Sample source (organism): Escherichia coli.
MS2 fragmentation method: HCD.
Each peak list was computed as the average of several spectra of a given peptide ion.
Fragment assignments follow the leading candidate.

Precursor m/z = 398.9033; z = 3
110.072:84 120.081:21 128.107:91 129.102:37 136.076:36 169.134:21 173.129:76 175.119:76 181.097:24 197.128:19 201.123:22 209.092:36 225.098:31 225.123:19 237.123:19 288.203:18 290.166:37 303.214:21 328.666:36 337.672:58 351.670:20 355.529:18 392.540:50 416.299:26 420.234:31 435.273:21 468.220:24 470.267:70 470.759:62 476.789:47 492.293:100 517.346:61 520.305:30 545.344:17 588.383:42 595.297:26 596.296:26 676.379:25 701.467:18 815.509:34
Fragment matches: y1 +R at 175.119, y2 +K at 303.214, y3 +L at 416.299, y4 +T at 517.346, y5 +A at 588.383, y6 +I at 701.467, y7 +N at 815.509, y8++ +H at 476.789, y9++ +S at 520.305, b2-H2O at 225.123, a1 at 128.107, Imm-H at 110.072
Top hit: [+42.0106]-LSHNIATLKR, very high, 99%
Elemental formula: C52H91N17O15
Calculated monoisotopic mass: 1193.6881 Da
Explained intensity: 36%
From protein: Iron-sulfur cluster carrier protein (mrp, P0AF08)
Residues: 87-96
Protein's organism: Escherichia coli